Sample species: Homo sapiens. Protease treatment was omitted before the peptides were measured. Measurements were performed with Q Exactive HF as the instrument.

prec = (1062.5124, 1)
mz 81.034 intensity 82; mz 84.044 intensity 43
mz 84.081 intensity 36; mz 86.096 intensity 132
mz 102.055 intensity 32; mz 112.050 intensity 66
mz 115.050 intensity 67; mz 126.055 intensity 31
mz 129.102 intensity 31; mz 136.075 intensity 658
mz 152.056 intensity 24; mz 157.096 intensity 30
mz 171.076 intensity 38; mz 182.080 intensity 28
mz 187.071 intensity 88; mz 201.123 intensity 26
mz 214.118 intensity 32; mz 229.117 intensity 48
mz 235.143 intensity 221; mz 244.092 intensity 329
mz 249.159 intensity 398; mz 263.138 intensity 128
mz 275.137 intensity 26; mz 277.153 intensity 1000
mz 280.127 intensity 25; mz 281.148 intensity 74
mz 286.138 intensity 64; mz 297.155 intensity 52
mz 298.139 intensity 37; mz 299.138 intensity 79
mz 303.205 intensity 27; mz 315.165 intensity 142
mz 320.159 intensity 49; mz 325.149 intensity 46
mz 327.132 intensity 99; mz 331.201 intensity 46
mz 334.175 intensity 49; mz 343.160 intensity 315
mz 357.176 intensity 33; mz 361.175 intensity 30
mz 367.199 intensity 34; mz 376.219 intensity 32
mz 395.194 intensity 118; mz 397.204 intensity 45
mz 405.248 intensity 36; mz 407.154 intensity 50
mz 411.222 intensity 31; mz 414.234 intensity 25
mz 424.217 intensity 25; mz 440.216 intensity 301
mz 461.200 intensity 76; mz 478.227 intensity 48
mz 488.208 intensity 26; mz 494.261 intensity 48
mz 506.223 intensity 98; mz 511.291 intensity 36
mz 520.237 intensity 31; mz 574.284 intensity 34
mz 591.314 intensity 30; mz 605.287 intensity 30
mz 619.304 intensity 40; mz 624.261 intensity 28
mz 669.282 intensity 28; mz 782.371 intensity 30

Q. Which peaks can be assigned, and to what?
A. 182.080 (y1) | 281.148 (y2) | 277.153 (b2) | 440.216 (b3) | 782.371 (b7) | 263.138 (y2-H2O) | 506.223 (y5-H2O) | 605.287 (y6-H2O) | 249.159 (a2) | 115.050 (GG internal) | 129.102 (VG-CO internal) | 157.096 (VG internal) | 187.071 (GE internal) | 201.123 (EV-CO internal) | 214.118 (VGG internal) | 229.117 (EV internal) | 244.092 (GGE internal) | 286.138 (GEV internal) | 299.138 (YY-CO internal) | 320.159 (YVG internal) | 327.132 (YY internal) | 343.160 (VGGE internal) | 84.044 (E-H2O immonium) | 86.096 (L/I immonium) | 102.055 (E immonium) | 136.075 (Y immonium)

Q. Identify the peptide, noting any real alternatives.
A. {"LYYVGGEVY": "98%"}

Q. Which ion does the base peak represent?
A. The identity of the m/z 277.153 peak is b2: the first 2 residues (LY), charge 1+.